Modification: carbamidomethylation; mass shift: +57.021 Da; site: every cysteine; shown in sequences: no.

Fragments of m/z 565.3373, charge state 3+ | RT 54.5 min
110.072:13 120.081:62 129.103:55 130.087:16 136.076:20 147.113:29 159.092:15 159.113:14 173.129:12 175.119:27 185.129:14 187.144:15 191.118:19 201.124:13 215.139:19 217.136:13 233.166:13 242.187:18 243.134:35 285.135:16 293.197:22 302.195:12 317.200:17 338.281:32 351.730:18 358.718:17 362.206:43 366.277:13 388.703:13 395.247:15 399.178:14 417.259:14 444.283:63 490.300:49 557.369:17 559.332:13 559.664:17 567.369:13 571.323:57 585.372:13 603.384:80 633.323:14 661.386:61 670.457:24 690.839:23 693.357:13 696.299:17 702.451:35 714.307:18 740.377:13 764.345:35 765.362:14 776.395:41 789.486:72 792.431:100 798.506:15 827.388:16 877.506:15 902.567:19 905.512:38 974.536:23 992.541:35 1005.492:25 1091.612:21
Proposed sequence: FLRIMMLSVLKNTK
Chance of being right: 0.99
PTMs: none; Chemical formula: C77H136N20O18S2; Monoisotopic mass: 1692.9783 Da; Error: +6.9 ppm; Share of listed intensity explained: 53%; Backbone bonds with an ion: 9 of 13; Protein: UDP-glucose:glycoprotein glucosyltransferase 1 (UGGT1, Q9NYU2); Organism: Homo sapiens
Interpreted peaks:
ion	m/z
b(6)	792.431
y(5)	603.384
y(7)	789.486
F immonium	120.081
b(5)	661.386
y(1)-H2O	129.103
y(4)	490.300
y(3)	362.206
b(7)	905.512
y(6)	702.451
b(8)	992.541
y(1)	147.113
b(8)-H2O	974.536
b(9)	1091.612
y(8)	902.567
int. LK	242.187
y(6)++	351.730
prec-NH3+++	559.664
y(1)-NH3	130.087
y(7)++	395.247
b(3)	417.259
y(5)-H2O	585.372
prec-H2O+++	559.332
a(2)	233.166
int. LS	201.124
y(5)++	302.195
int. LS-CO	173.129

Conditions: The sample was obtained from Homo sapiens. Proteins were digested with trypsin. Fragmentation mode: HCD.